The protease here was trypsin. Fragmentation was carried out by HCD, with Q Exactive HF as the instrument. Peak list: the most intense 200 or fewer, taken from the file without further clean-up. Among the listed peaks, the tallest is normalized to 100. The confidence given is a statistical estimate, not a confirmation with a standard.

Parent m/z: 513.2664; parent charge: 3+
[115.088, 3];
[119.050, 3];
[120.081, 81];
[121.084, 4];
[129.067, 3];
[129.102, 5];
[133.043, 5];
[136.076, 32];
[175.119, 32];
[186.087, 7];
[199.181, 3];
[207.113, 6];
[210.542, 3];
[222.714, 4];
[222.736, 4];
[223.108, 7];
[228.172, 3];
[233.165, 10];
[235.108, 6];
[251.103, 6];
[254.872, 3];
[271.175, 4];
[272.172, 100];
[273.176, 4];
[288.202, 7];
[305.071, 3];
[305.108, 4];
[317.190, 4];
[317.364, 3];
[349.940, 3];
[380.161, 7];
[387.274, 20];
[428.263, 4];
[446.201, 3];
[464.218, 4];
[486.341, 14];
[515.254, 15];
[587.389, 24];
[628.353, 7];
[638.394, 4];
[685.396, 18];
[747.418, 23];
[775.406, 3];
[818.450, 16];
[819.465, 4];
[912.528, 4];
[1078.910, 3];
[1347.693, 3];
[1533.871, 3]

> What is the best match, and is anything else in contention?
FSGTAAGQAC(cam)TVVLR
Assignment confidence: 99%

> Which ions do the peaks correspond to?
imm(F) 120.08
imm(F) isotope 121.08
int AG 129.07
imm(C(cam)) 133.04
y1+ 175.12
int GQ 186.09
a2+ 207.11
b2+ 235.11
y2-NH3+ 271.18
y2+ 288.20
y3+ 387.27
b5-H2O+ 446.20
b5+ 464.22
y4+ 486.34
y5+ 587.39
y6+ 747.42
y7+ 818.45

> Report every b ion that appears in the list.
b2 and b5.

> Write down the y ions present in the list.
y1, y2, y3, y4, y5, y6 and y7.

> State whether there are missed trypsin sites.
None present.